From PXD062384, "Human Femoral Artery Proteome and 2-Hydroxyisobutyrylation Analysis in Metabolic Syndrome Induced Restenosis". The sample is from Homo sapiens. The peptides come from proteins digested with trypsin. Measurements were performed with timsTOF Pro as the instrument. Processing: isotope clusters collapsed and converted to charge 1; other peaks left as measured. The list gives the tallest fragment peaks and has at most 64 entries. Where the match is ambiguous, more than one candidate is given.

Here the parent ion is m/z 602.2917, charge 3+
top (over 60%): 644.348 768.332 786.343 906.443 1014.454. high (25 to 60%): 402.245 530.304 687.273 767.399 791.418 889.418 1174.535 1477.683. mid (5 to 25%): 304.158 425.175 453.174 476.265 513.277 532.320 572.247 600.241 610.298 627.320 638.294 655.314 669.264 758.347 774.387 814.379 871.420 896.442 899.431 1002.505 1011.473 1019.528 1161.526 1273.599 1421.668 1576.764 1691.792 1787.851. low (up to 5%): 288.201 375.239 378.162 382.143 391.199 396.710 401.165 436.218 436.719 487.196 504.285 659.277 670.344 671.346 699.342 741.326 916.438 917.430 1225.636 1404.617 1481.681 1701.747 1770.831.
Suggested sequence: AEDHFSVIDFNQNIR (prob. 99%)
Monoisotopic mass: 1803.8540 Da
Stretches of unproven order: A1-H4, I14-R15
Annotated peaks:
- y2+, 288.201
- y3+, 402.245
- b4+, 453.174
- internal DHFS, 487.196
- y4-NH3+, 513.277
- y4+, 530.304
- a5+, 572.247
- b5+, 600.241
- y5-NH3+, 627.320
- b11++, 638.294
- y5+, 644.348
- a6+, 659.277
- b6-H2O+, 669.264
- b6+, 687.273
- a7+, 758.347
- b7-H2O+, 768.332
- y6-NH3+, 774.387
- b7+, 786.343
- y6+, 791.418
- y7-NH3+, 889.418
- b8+, 899.431
- y7+, 906.443
- y8-NH3+, 1002.505
- b9+, 1014.454
- y8+, 1019.528
- b10+, 1161.526